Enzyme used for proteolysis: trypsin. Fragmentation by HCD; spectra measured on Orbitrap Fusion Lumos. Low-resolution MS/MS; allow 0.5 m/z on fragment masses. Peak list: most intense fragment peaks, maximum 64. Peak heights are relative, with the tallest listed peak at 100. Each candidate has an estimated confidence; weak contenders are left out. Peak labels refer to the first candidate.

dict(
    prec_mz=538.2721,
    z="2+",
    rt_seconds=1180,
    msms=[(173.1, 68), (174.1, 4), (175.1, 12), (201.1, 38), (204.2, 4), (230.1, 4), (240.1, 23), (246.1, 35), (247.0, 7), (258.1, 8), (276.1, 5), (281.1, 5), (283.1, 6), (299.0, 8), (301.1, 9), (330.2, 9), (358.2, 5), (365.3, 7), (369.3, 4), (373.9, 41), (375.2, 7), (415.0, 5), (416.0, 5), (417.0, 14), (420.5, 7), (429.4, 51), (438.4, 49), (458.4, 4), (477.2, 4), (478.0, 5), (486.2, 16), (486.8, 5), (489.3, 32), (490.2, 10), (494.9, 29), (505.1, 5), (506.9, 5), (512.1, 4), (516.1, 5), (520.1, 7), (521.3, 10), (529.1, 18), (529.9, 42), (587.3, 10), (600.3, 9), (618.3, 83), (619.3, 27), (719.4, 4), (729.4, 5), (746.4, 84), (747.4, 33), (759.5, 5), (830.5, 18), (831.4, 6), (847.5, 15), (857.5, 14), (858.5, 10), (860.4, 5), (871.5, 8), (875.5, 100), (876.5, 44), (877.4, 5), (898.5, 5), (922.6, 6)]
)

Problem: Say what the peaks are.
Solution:
y1 +R: 175.1
y2 +A: 246.1
y3 +E: 375.2
y4 +N: 489.3
y5 +E: 618.3
y6 +K: 746.4
y6²⁺: 373.9
y7 +E: 875.5
y7²⁺: 438.4
y8²⁺ +L: 494.9
b2 +SL: 201.1
b3 +E: 330.2
b4 +K: 458.4
b5 +E: 587.3
b7 +NE: 830.5
y3-NH3: 358.2
y5-H2O: 600.3
y6-NH3: 729.4
y7-H2O: 857.5
a2: 173.1
p-H2O²⁺: 529.1
y4 iso1: 490.2
y5 iso1: 619.3
y6 iso1: 747.4
b7 iso1: 831.4
y7 iso1: 876.5

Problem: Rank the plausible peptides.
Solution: SLEKENEAR, probability 99%

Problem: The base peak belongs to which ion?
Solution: What appears at m/z 875.5 is y7, namely the last 7 residues (EKENEAR), charge 1+.

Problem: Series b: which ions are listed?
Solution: b2, b3, b4, b5 and b7.

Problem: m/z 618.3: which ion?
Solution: At m/z 618.3: y5, corresponding to the last 5 residues (ENEAR), charge 1+.

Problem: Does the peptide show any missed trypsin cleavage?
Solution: After K4; 1 in total.